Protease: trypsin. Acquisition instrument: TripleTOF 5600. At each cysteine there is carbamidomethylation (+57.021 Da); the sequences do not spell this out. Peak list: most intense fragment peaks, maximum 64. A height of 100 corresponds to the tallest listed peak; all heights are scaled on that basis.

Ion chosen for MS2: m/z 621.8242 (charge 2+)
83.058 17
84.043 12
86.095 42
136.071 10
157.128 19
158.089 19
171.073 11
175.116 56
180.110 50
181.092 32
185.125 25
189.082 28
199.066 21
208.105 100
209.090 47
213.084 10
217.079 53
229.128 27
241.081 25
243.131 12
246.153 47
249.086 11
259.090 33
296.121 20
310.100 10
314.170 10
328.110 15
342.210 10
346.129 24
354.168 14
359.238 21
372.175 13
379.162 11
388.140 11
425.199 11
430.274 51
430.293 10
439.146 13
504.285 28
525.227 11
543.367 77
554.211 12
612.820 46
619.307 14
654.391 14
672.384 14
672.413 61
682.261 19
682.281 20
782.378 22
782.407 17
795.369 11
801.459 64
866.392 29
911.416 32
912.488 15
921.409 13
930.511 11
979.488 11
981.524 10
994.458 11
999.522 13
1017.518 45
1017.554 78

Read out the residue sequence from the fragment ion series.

A neutral mass of 1241.634 Da follows from the precursor at m/z 621.8242 with charge 2+.

y series, C-terminal end first, starting from the mass of water plus a proton (19.018):
y1 175.116: +156.098 = R
y2 246.153: +71.037 = A
y3 359.238: +113.085 = L/I
y4 430.274: +71.036 = A
y5 543.367: +113.093 = L/I
y6 672.413: +129.046 = E
y7 801.459: +129.046 = E
y9 1017.518: +216.059 = a gap (could be D + T, or E + S, in either order)
Delta mass, final y ion to intact peptide (MH+): 225.12 = a gap (could be P + Q, in either order)

So far the sequence reads (225.12 Da)(216.059 Da)EELALAR, with masses in place of the unread parts. Any L could be I.

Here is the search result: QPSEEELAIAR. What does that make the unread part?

225.12 = QP (calculated 225.111)
216.059 = SE (calculated 216.075)
Its calculated mass is 1241.625 Da, and the precursor gives 1241.634.

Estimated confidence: 0.99
Fragment matches: 84.04 imm. E-18 | 86.10 imm. L/I | 175.12 y1 | 208.11 b2-18 | 209.09 b2-17 | 217.08 SE internal | 229.13 y2-17 | 241.08 EE-18 internal | 243.13 EL internal | 246.15 y2 | 259.09 EE internal | 296.12 b3-17 | 314.17 ELA internal | 342.21 y3-17 | 359.24 y3 | 372.18 EEL internal | 430.27 y4 | 543.37 y5 | 554.21 b5-17 | 612.82 parent-18^2 | 654.39 y6-18 | 672.41 y6 | 682.26 b6-18 | 801.46 y7 | 866.39 b8-18 | 912.49 y8-18 | 979.49 b9-18 | 999.52 y9-18 | 1017.52 y9